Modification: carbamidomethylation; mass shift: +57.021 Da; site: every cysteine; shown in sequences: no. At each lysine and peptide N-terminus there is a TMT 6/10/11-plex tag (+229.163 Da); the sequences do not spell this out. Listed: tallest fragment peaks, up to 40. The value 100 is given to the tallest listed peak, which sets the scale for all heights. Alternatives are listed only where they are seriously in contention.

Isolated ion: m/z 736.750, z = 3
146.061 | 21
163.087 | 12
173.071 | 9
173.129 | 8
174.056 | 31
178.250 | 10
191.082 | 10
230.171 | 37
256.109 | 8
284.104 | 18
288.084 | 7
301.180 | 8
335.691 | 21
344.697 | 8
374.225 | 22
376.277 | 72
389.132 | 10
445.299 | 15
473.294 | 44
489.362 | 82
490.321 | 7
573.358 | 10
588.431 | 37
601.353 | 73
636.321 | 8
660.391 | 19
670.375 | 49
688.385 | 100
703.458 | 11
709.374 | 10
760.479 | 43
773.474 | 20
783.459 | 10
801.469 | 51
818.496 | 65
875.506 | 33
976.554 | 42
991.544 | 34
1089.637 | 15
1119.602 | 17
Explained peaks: 376.277: y1 +K, 489.362: y2 +L, 588.431: y3 +V, 703.458: y4 +D, 760.479: y5 +G, 875.506: y6 +D, 976.554: y7 +T, 1089.637: y8 +L, 374.225: b2 +GS, 473.294: b3 +V, 601.353: b4 +Q, 688.385: b5 +S, 801.469: b6 +L, 991.544: b7 +W(+3.99), 1119.602: b8 +Q, 670.375: b5-H2O, 783.459: b6-H2O, 445.299: a3, 573.358: a4, 660.391: a5, 773.474: a6, 288.084: int DGD, 389.132: int TDGD, 230.171: cleaved tag
Interpretation: GSVQSLW(+3.99)QLTDGDVLK
How sure: probable
Chemical formula: C92[13C]8H164N22[15N]2O31
Monoisotopic mass: 2207.2203 Da
Explained intensity: 77%
Bonds covered: 14 of 15
Protein's organism: Desulfitobacterium hafniense
Measured neutral mass: 2207.228 Da
Residues the ladder does not order: G1-S2

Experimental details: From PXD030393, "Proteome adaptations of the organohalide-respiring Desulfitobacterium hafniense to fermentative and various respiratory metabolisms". The biological material was derived from Desulfitobacterium hafniense DCB-2. The sample: strain: DCB-2; material: cells; extract: OFF-Gel peptide fraction; fraction: 01. The proteins underwent trypsin digestion. These are HCD spectra acquired on Orbitrap Fusion Lumos.